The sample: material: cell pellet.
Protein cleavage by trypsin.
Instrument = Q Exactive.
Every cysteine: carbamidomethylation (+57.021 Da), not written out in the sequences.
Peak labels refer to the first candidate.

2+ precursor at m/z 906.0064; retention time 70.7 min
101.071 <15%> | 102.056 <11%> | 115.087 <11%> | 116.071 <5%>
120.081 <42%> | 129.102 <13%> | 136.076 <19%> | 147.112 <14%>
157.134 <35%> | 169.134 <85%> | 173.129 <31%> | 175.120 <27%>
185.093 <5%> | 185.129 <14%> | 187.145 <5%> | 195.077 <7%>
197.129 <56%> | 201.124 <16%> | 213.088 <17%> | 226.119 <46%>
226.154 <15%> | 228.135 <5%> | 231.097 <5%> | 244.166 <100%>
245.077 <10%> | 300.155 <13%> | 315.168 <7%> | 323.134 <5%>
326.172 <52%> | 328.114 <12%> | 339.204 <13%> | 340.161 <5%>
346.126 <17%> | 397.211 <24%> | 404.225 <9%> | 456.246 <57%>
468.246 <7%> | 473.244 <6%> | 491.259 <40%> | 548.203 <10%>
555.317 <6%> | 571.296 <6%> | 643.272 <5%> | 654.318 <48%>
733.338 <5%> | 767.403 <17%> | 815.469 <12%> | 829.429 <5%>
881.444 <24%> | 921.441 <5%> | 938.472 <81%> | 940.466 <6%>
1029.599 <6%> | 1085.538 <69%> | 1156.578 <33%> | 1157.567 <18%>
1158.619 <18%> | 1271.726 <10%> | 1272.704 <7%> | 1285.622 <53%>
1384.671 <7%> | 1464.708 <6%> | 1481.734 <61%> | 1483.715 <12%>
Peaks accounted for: 147.112 y1 +K | 244.166 y2 +P | 456.246 y4 +PD | 555.317 y5 +V | 815.469 y7 +FL | 1029.599 y9 +TL | 1271.726 y11 +IE | 201.124 b2 +SL | 315.168 b3 +N | 129.102 y1-18 | 226.154 y2-18 | 173.129 a2 | 339.204 int PQI | 340.161 int NPQ | 468.246 int PQIE | 101.071 imm Q | 102.056 imm E | 120.081 imm F
Leading candidate: SLNPQIETLFLVPDPK 0.99
Modified residues: none | Molecular formula: C84H135N19O25 | Matched intensity: 27% | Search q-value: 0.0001 | Source protein: Phosphopantetheine adenylyltransferase (coaD, A0AA87TFB6) | Observed mass: 1809.998 Da | Residues whose order the peaks leave open: S1-L2, P4-Q5, I6-E7, T8-L9, F10-L11, P13-D14
Probable co-eluting peptide: AIDETMATETGIPVEAFGNLYSTQR/3 at m/z 905.44, with 175.120 y1 | 185.129 b2 | 300.155 b3 | 404.225 y3 | 491.259 y4 | 654.318 y5 | 767.403 y6 | 881.444 y7 | 938.472 y8 | 1085.538 y9 | 1156.578 y10 | 1285.622 y11 | 1481.734 y13